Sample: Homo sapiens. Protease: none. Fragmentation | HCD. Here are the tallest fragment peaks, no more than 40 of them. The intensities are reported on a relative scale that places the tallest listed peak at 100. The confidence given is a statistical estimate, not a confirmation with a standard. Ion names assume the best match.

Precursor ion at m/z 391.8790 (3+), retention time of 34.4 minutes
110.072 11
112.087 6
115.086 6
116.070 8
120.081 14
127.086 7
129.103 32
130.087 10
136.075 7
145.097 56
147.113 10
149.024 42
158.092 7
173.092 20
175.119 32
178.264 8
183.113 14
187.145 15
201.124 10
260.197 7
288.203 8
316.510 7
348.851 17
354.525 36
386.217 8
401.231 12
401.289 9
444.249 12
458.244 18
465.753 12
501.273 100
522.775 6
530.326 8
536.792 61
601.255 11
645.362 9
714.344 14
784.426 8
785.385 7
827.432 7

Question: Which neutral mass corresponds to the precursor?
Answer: Computed: 1172.615 Da. Method: (m/z − 1.00728) × 3.

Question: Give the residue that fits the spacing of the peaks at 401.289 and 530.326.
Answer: It works out to 129.037, which fits glutamate (E) (residue mass 129.043).

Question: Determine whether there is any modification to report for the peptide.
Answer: Negative.

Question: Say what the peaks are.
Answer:
175.119 → y1
288.203 → y2
401.289 → y3
530.326 → y4
645.362 → y5
401.231 → y6 2+
465.753 → y7 2+
501.273 → y8 2+
536.792 → y9 2+
173.092 → b2
158.092 → y1-NH3
784.426 → y6-NH3
145.097 → a2
112.087 → Imm-R-NH3

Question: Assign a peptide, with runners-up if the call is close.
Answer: TAAERDEILR, probability 0.99